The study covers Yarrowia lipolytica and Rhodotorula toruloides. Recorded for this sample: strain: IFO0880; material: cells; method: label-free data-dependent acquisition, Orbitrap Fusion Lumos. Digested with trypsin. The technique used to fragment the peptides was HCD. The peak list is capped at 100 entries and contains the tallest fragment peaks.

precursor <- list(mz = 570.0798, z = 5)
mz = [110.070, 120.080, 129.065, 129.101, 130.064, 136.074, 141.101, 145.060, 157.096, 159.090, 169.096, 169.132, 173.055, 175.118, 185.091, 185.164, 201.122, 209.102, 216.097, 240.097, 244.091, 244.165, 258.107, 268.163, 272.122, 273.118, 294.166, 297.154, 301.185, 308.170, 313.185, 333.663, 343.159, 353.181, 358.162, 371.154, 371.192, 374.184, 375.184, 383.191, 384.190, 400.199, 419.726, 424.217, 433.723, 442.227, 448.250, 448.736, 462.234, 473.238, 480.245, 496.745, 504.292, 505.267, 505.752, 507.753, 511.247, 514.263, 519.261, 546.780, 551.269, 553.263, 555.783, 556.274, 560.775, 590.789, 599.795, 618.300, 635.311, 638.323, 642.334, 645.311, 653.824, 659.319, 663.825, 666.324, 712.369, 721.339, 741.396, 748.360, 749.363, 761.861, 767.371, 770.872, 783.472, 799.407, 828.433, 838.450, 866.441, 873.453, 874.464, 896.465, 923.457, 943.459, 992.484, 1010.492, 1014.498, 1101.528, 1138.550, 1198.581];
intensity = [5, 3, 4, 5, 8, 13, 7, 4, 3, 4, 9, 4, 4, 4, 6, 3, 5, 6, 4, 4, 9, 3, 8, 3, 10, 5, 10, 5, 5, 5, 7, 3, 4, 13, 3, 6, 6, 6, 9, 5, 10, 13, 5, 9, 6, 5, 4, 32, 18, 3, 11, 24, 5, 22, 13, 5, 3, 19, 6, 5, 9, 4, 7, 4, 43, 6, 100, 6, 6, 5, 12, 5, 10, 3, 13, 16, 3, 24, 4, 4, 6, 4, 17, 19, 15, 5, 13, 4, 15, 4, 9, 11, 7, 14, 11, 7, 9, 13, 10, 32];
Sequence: RHWWTVGSQPAVDGAPSADSVHGFGPK
Match confidence: secure, 99%
Chemical formula: C128H184N38O37
Calculated mass: 2845.3685 Da
Explained intensity: 71%
Backbone bonds with an ion: 23 of 26
Assignments: {"imm H": 110.070, "imm F": 120.080, "int(GA)": 129.065, "y1-H2O": 129.101, "int(PA-CO)": 141.101, "int(GS)": 145.060, "int(VG)": 157.096, "imm W": 159.090, "int(PA)": 169.096, "int(DG)": 173.055, "int(PS)": 185.091, "int(TV)": 201.122, "int(SQ)": 216.097, "int(DGA)": 244.091, "y2": 244.165, "int(PAV)": 268.163, "int(VDG)": 272.122, "int(GSQ)": 273.118, "b2": 294.166, "int(QPA)": 297.154, "y3": 301.185, "b4 2+": 333.663, "int(AVDG)": 343.159, "int(PSAD)": 371.154, "b5-H2O 2+": 375.184, "int(PAVD)": 383.191, "b5 2+": 384.190, "y12 3+": 400.199, "b6 2+": 433.723, "y4": 448.250, "b7 2+": 462.234, "b3": 480.245, "b8-H2O 2+": 496.745, "b8 2+": 505.752, "y10 2+": 507.753, "int(PAVDGA)": 511.247, "y11 2+": 551.269, "b9-H2O 2+": 560.775, "y12-H2O 2+": 590.789, "y12 2+": 599.795, "b10 2+": 618.300, "y13 2+": 635.311, "y6": 642.334, "b11-NH3 2+": 645.311, "b11 2+": 653.824, "y14 2+": 663.825, "b4": 666.324, "y15 2+": 721.339, "y7": 741.396, "b5-H2O": 749.363, "y16-H2O 2+": 761.861, "b5": 767.371, "y16 2+": 770.872, "y8": 828.433, "b6": 866.441, "b7": 923.457, "y9": 943.459, "b8-H2O": 992.484, "b8": 1010.492, "y10": 1014.498, "y11": 1101.528, "b9": 1138.550, "y12": 1198.581}